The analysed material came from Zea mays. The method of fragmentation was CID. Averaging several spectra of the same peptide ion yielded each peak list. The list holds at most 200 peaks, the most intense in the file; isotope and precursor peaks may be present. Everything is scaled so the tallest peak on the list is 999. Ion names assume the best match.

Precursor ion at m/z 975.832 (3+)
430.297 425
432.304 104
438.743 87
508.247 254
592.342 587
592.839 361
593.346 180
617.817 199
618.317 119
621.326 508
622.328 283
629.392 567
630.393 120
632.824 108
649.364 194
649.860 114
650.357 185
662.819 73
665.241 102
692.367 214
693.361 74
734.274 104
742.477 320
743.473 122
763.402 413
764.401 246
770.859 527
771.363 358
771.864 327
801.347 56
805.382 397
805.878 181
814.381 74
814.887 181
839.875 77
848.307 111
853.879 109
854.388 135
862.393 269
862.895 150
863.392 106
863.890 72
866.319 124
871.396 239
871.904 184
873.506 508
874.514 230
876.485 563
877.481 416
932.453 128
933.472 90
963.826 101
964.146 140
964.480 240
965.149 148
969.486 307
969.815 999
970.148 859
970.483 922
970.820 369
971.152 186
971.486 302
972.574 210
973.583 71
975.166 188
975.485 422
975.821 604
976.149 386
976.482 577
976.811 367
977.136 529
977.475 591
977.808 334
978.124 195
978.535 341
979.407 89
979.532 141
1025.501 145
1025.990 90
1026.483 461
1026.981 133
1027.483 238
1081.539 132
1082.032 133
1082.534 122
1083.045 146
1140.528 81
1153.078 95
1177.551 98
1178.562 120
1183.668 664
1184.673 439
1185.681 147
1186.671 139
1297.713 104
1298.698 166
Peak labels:
430.297 y(4)
629.392 y(7)
742.477 y(8)
873.506 y(9)
972.574 y(10)
1183.668 y(12)
592.342 y(12)++
1298.698 y(13)
693.361 y(14)++
1025.501 y(20)++
1153.078 y(23)++
508.247 b(5)
621.326 b(6)
692.367 b(7)
763.402 b(8)
876.485 b(9)
438.743 b(9)++
770.859 b(15)++
814.381 b(16)++
1177.551 b(23)++
805.382 b(16)-H2O++
1140.528 b(22)-NH3++
969.815 p-H2O+++
975.821 p+++
592.839 y(12)++ isotope
593.346 y(12)++ 2nd isotope
622.328 b(6) isotope
630.393 y(7) isotope
743.473 y(8) isotope
764.401 b(8) isotope
771.363 b(15)++ isotope
771.864 b(15)++ 2nd isotope
805.878 b(16)-H2O++ isotope
874.514 y(9) isotope
877.481 b(9) isotope
970.148 p-H2O+++ isotope
970.483 p-H2O+++ 2nd isotope
970.820 p-H2O+++ 3rd isotope
973.583 y(10) isotope
976.149 p+++ isotope
976.482 p+++ 2nd isotope
976.811 p+++ 3rd isotope
1025.990 y(20)++ isotope
1184.673 y(12) isotope
1185.681 y(12) 2nd isotope
1186.671 y(12) 3rd isotope
Top candidate: HGDVVIAAITSC[Carbamidomethyl]TNTSN[Deamidated]PNVMLGAALVAK
Chance of being right: 85%
Close rivals: HGDVVIAAITSC[Carbamidomethyl]TN[Deamidated]TSNPNVMLGAALVAK (10%)
Localization is not certain.
Chemical formula: C124H209N35O42S2
Calculated monoisotopic mass: 2924.4736 Da
Intensity explained: 63%
Order taken from the database: H1-V5, T10-T15, P18-N19, L26-K29